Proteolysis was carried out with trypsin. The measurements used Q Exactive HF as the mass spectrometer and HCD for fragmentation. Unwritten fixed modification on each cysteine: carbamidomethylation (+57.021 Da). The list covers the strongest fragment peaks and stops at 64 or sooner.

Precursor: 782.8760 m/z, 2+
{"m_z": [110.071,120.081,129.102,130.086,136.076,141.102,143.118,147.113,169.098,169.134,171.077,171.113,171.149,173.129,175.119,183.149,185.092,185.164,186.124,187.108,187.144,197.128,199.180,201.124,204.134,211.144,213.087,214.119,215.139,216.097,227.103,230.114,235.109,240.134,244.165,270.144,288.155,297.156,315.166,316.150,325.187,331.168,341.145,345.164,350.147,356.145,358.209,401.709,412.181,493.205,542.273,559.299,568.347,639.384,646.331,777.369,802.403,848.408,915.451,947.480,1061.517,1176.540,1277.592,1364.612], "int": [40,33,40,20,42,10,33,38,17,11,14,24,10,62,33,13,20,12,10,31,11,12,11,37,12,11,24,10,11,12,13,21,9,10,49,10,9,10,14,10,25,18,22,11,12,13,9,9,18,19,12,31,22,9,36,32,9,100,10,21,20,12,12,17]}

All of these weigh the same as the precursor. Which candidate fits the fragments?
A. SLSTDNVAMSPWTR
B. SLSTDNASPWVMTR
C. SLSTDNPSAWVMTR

Answer: A (SLSTDNVAMSPWTR).

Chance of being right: 99%
Peak assignments:
- 173.129: a2
- 175.119: y1
- 201.124: b2
- 270.144: b3-H2O
- 288.155: b3
- 542.273: y4-NH3
- 559.299: y4
- 646.331: y5
- 777.369: y6
- 848.408: y7
- 947.480: y8
- 1061.517: y9
- 1176.540: y10
- 1277.592: y11
- 1364.612: y12